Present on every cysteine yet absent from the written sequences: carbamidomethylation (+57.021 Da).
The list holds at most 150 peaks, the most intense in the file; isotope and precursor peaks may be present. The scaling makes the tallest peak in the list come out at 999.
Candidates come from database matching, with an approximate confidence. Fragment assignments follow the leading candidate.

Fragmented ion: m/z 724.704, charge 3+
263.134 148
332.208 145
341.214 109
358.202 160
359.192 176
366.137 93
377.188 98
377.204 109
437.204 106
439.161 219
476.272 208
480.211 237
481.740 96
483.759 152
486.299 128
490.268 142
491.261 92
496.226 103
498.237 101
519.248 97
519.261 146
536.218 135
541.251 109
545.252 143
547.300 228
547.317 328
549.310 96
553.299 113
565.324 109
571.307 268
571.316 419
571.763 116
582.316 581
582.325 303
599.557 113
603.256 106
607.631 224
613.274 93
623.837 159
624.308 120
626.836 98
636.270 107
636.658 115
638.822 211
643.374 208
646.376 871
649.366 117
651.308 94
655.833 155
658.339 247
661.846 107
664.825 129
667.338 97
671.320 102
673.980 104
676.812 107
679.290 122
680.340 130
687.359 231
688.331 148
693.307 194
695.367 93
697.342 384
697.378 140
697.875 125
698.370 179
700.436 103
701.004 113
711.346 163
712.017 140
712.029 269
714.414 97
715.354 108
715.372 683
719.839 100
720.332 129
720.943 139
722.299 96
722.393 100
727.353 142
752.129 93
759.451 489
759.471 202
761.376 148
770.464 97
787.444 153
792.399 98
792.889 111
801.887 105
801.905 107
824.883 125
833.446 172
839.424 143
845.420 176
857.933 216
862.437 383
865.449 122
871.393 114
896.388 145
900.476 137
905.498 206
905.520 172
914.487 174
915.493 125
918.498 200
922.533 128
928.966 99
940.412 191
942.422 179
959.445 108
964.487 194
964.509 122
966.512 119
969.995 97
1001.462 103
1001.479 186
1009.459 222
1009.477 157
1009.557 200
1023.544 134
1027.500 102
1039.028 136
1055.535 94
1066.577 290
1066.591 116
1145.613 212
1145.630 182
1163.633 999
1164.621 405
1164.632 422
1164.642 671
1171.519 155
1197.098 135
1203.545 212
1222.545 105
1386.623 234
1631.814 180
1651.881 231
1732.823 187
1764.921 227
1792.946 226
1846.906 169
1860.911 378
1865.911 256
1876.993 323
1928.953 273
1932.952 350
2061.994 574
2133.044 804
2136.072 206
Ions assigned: y3 377.204 | y4 476.272 | y5 547.317 | y6 646.376 | y7 759.451 | y8 922.533 | y9 1009.557 | y10 1066.577 | y11 1163.633 | y11^2+ 582.316 | y12^2+ 655.833 | y16^2+ 857.933 | b5 571.307 | b6 658.339 | b7 715.372 | b8 862.437 | b9 1009.459 | y3-18 359.192 | y8-17 905.498 | y11-18 1145.613 | y12-64^2+ 623.837 | y15-18^2+ 792.399 | y15-17^2+ 792.889 | y17-64 1764.921 | y19-17^2+ 1027.500 | b5-18 553.299 | b7-18 697.342 | b8-17 845.420 | internal-SGFM[+15.9949] 439.161 | y11 13C 1164.632 | y11 13C 1164.642
Best candidate: TEINLSGFM[+15.9949]PGSYIVAVETK (confidence 99%)
Modified residues: oxidation on M9 | Intensity explained: 33% | Bond coverage: 14 of 19 | Protein: T9SS C-terminal target domain-containing protein (D1632_17685, A0A3M7L5X6) | Species: Chryseobacterium nematophagum | Measured neutral mass: 2171.090 Da | Order not fixed by the main ion series: T1-N4, E18-K20

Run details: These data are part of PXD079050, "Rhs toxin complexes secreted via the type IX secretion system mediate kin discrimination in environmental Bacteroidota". Species sampled: Chryseobacterium nematophagum. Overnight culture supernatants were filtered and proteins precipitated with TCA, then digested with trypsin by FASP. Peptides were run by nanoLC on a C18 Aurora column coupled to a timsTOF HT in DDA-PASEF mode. Recorded for this sample: material: culture supernatant (secreted proteins); genotype: wild type; time: overnight culture; extract: TCA precipitation. Digest: trypsin. The spectra were recorded on timsTOF HT.